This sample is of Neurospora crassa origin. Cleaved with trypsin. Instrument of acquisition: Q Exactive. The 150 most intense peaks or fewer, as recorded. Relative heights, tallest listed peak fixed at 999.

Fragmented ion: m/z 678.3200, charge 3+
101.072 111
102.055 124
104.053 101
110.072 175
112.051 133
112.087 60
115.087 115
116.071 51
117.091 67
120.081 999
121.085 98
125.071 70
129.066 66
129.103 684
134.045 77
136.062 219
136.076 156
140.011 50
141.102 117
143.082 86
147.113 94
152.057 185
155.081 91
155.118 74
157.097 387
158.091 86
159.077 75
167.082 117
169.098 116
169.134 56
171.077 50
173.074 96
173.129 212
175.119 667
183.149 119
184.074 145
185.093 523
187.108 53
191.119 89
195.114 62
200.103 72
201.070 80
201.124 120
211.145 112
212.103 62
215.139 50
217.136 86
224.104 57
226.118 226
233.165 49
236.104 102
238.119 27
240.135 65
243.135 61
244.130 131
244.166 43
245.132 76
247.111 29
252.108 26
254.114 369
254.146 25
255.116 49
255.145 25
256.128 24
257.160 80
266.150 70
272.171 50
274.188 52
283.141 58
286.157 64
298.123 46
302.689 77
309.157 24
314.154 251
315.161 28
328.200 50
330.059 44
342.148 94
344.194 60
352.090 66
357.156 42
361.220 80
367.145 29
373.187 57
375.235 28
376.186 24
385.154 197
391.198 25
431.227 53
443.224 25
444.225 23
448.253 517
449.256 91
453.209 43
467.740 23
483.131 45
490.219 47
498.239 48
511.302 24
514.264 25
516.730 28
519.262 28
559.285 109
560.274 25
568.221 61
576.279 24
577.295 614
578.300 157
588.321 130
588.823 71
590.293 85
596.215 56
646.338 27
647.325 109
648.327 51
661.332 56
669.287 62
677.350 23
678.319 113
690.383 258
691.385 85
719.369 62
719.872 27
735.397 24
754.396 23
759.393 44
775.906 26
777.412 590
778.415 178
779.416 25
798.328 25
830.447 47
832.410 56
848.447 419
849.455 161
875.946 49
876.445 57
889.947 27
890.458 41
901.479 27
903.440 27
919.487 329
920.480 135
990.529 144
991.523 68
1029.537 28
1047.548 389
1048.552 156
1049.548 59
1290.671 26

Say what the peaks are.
[(175.119, "y1"), (274.188, "y2"), (361.220, "y3"), (448.253, "y4"), (577.295, "y5"), (690.383, "y6"), (777.412, "y7"), (848.447, "y8"), (919.487, "y9"), (990.529, "y10"), (1047.548, "y11"), (588.321, "y12^2"), (1290.671, "y13"), (719.369, "y14^2"), (775.906, "y15^2"), (185.093, "b2"), (352.090, "b3"), (483.131, "b4"), (596.215, "b5"), (158.091, "y1-NH3"), (257.160, "y2-NH3"), (344.194, "y3-NH3"), (431.227, "y4-NH3"), (559.285, "y5-H2O"), (560.274, "y5-NH3"), (759.393, "y7-H2O"), (830.447, "y8-H2O"), (901.479, "y9-H2O"), (1029.537, "y11-H2O"), (875.946, "y17-H3PO4^2"), (167.082, "b2-H2O"), (254.114, "b3-H3PO4"), (385.154, "b4-H3PO4"), (498.239, "b5-H3PO4"), (157.097, "a2"), (568.221, "a5"), (678.319, "prec^3"), (101.072, "int. GA-CO"), (115.087, "int. AA-CO"), (129.066, "int. GA"), (143.082, "int. AA"), (159.077, "int. AS"), (169.098, "int. SV-H2O"), (173.129, "int. SL-CO"), (187.108, "int. SV"), (200.103, "int. GAA"), (201.124, "int. SL"), (215.139, "int. LE-CO"), (217.136, "int. ML-CO"), (243.135, "int. LE"), (244.130, "int. DK"), (245.132, "int. ML"), (328.200, "int. KGAA"), (376.186, "int. LFD"), (391.198, "int. FDK"), (102.055, "imm. E"), (104.053, "imm. M"), (112.087, "imm. R-NH3"), (120.081, "imm. F"), (121.085, "imm. F iso1"), (255.116, "b3-H3PO4 iso1"), (449.256, "y4 iso1"), (578.300, "y5 iso1"), (588.823, "y12^2 iso1"), (691.385, "y6 iso1"), (719.872, "y14^2 iso1"), (778.415, "y7 iso1"), (779.416, "y7 iso2"), (849.455, "y8 iso1"), (876.445, "y17-H3PO4^2 iso1"), (1048.552, "y11 iso1"), (1049.548, "y11 iso2")]

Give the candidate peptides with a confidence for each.
SPS[Phospho]MLFDKGAAASLESSVR (probable); else S[Phospho]PSMLFDKGAAASLESSVR (outside chance)
The peaks do not settle the modification site.

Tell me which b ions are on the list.
b2, b3, b4 and b5.

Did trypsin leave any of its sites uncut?
Uncut after K8; total 1.